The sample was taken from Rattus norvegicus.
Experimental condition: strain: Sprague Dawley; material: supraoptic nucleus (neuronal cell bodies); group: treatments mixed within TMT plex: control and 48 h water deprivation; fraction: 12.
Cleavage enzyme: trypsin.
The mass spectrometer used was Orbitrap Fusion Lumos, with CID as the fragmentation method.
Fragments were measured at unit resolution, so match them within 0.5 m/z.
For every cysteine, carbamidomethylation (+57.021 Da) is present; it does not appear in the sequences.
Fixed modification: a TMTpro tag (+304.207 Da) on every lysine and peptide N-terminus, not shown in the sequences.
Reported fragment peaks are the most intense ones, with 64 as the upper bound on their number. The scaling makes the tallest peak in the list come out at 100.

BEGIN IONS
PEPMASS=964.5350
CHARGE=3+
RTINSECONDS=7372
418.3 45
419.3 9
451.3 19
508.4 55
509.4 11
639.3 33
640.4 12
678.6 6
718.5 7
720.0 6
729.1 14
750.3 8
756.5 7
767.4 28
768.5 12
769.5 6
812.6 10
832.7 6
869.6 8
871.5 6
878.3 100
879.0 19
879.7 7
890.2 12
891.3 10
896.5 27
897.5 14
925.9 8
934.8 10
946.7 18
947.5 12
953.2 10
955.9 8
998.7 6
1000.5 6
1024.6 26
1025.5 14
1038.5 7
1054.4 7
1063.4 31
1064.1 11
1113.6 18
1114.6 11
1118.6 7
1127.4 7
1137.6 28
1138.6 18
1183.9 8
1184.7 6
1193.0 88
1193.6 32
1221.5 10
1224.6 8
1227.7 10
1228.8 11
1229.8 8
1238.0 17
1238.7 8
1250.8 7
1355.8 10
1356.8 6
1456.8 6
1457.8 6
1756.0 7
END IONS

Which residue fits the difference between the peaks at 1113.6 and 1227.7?
The residue matching the gap of 114.1 is asparagine (N), residue mass 114.0.

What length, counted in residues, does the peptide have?
It has 20 residues.

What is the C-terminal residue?
Residue: lysine (K).

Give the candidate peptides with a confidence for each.
IPQLDELNQTGQILQEQMGK (firm)

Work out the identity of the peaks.
418.3: b1; 419.3: b1 isotope; 451.3: y1; 508.4: y2; 509.4: y2 isotope; 639.3: y3; 640.4: y3 isotope; 718.5: y10^2+; 720.0: b10-H2O^2+; 729.1: b10^2+; 750.3: y4-NH3; 756.5: b4; 767.4: y4; 768.5: y4 isotope; 812.6: b12-H2O^2+; 871.5: b5; 878.3: b13^2+; 890.2: y13^2+; 896.5: y5; 897.5: y5 isotope; 934.8: b14^2+; 946.7: y14^2+; 998.7: b15^2+; 1000.5: b6; 1024.6: y6; 1025.5: y6 isotope; 1063.4: b16^2+; 1113.6: b7; 1114.6: b7 isotope; 1137.6: y7; 1138.6: y7 isotope; 1193.0: b18^2+; 1221.5: b19^2+; 1227.7: b8; 1228.8: y19-H2O^2+; 1238.0: y19^2+; 1250.8: y8; 1355.8: b9; 1356.8: b9 isotope; 1456.8: b10; 1457.8: b10 isotope